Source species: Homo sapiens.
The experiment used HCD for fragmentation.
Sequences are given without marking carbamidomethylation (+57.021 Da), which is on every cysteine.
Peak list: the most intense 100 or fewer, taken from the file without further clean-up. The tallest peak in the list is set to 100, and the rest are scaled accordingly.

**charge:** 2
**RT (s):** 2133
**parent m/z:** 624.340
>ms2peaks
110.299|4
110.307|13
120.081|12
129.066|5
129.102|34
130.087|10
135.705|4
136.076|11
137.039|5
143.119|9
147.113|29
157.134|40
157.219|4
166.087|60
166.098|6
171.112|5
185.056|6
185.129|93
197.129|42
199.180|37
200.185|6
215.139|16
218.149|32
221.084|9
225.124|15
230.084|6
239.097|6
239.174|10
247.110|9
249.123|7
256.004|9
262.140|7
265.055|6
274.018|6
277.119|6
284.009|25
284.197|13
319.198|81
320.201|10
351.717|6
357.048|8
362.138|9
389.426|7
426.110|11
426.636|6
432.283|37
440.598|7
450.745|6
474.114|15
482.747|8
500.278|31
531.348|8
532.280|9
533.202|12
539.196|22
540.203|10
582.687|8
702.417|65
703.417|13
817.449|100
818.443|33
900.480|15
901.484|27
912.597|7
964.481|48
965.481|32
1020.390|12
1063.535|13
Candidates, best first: {"LAVM[Oxidation]DGNVITAK": 0.99}
Modified residues: oxidation on M4; Share of listed intensity explained: 64%; Bond coverage: 9 of 11; From protein: Ketimine reductase mu-crystallin (CRYM, Q14894); Protein's organism: Homo sapiens; Precursor neutral mass: 1246.665 Da
Peak annotations: 129.10 = y1-H2O, 130.09 = y1-NH3, 143.12 = internal-AV-CO, 147.11 = y1, 157.13 = a2, 171.11 = internal-AV, 185.13 = b2, 197.13 = internal-IT-H2O, 215.14 = internal-IT, 218.15 = y2, 247.11 = internal-VM[Oxidation], 284.20 = b3, 319.20 = y3, 320.20 = y3 iso1, 351.72 = y7++, 362.14 = internal-VM[Oxidation]D, 432.28 = y4, 450.75 = y9-CH4SO++, 482.75 = y9++, 500.28 = y10-CH4SO++, 531.35 = y5, 532.28 = y10++, 702.42 = y7, 703.42 = y7 iso1, 817.45 = y8, 900.48 = y9-CH4SO, 964.48 = y9, 965.48 = y9 iso1, 1063.54 = y10